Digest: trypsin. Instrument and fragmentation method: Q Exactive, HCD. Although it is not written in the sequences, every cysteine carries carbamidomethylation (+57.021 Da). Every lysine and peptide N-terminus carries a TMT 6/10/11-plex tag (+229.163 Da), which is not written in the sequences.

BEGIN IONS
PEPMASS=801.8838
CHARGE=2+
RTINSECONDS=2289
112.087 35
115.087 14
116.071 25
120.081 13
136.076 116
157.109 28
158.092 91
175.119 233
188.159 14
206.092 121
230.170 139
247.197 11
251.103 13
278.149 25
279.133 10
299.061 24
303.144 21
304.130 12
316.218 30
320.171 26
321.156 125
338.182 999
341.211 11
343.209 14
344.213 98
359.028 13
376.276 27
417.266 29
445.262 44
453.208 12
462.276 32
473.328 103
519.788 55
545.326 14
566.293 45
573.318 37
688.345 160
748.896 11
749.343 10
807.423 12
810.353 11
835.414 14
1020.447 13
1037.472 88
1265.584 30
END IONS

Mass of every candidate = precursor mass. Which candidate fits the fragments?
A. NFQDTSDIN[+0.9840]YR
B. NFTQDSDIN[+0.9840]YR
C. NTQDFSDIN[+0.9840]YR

C
Matched b and y ion counts: 8 for A, 8 for B and 11 for C.

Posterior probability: 99%
Peak identities: 112.087 -> imm. R-NH3 | 120.081 -> imm. F | 136.076 -> imm. Y | 157.109 -> y1-H2O | 158.092 -> y1-NH3 | 175.119 -> y1 | 230.170 -> whole tag | 316.218 -> a1 | 320.171 -> y2-H2O | 321.156 -> y2-NH3 | 338.182 -> y2 | 344.213 -> b1 | 417.266 -> a2 | 445.262 -> b2 | 453.208 -> y3 | 545.326 -> a3 | 566.293 -> y4 | 573.318 -> b3 | 688.345 -> b4 | 807.423 -> a5 | 835.414 -> b5 | 1020.447 -> b7-NH3 | 1037.472 -> b7 | 1265.584 -> b9